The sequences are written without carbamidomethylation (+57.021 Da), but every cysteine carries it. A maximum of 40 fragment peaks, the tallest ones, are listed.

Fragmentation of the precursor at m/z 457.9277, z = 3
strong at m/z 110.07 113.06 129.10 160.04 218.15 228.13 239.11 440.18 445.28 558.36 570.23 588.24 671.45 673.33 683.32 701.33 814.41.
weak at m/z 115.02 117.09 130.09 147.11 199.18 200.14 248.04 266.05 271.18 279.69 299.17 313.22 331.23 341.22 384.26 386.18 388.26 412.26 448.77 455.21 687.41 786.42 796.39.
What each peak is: y1 +K at 147.11, y2 +A at 218.15, y3 +L at 331.23, y4 +G at 388.26, y5 +G at 445.28, y6 +L at 558.36, y6 2+ at 279.69, y7 +L at 671.45, b2 +HT at 239.11, b3 +F at 386.18, b5 +SD at 588.24, b6 +I at 701.33, b7 +L at 814.41, y1-H2O at 129.10, y1-NH3 at 130.09, y2-H2O at 200.14, y3-H2O at 313.22, y8-NH3 2+ at 384.26, b4-H2O at 455.21, b5-H2O at 570.23, b6-H2O at 683.32, a6 at 673.33, a7 at 786.42, int. LGG at 228.13, int. GGLA at 299.17, int. LLGG at 341.22, immonium H at 110.07
Leading candidate: HTFSDILLGGLAK
Match confidence: confident
Not ruled out: none close
Chemical formula: C63H102N16O18
Monoisotopic mass: 1370.7558 Da
Mass error: +4.0 ppm
Intensity explained: 79%
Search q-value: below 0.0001
Measured neutral mass: 1370.761 Da
Stretches of unproven order: H1-T2, S4-D5

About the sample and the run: The sample comes from Burkholderia sp. H5.7(2011). Sample conditions: strain: SRS-46; genome: SAMN08567954; material: cells; treatment: untreated (no uranium); dose: 0 µM uranium; time: 1 day; medium: 4 M medium with 0.04% yeast extract. Protease: trypsin. Tandem mass spectra were obtained on Q Exactive.